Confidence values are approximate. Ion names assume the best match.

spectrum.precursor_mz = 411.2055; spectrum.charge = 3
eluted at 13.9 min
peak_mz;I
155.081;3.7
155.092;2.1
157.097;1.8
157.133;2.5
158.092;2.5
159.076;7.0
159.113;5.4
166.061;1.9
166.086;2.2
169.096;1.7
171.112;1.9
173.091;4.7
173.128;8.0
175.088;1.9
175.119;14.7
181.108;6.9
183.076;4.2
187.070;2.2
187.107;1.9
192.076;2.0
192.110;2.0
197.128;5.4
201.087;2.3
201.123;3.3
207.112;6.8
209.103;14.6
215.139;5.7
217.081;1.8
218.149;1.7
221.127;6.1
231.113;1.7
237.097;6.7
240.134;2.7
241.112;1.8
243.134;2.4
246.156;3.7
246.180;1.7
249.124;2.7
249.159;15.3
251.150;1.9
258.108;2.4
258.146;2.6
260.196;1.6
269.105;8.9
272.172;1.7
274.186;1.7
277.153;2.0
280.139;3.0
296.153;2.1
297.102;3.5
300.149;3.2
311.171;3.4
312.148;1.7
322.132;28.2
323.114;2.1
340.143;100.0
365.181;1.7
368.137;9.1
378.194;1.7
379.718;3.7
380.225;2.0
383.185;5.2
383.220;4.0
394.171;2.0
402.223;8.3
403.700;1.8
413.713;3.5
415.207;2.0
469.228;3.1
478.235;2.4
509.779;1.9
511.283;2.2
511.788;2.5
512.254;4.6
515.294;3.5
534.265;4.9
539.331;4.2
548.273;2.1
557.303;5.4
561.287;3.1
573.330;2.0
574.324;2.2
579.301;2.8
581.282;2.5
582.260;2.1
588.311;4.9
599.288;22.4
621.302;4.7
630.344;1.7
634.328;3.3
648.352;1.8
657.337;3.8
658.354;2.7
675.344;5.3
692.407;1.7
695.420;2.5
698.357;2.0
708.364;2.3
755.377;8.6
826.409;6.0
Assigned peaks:
* 175.119 = y1 +R
* 246.156 = y2 +A
* 383.220 = y3 +H
* 192.110 = y3²⁺
* 512.254 = y4 +E
* 599.288 = y5 +S
* 300.149 = y5²⁺
* 698.357 = y6 +V
* 755.377 = y7 +G
* 378.194 = y7²⁺
* 826.409 = y8 +A
* 413.713 = y8²⁺
* 478.235 = y9²⁺ +E
* 277.153 = b2 +YI
* 534.265 = b5 +EAG
* 158.092 = y1-NH3
* 581.282 = y5-H2O
* 582.260 = y5-NH3
* 469.228 = y9-H2O²⁺
* 249.159 = a2
* 258.108 = int EAG
Rank 1: YIEAGVSEHAR
Chance of being right: 99%
Mods: none
Formula: C53H82N16O18
Calculated mass: 1230.5993 Da
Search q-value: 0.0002
Measured neutral mass: 1230.595 Da

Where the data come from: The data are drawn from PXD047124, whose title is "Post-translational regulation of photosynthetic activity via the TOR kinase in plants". Sample species: Nicotiana benthamiana. Sample details: material: leaf. Proteolytic enzyme: trypsin. The fragmentation method was HCD, and the measurements were made on Q Exactive.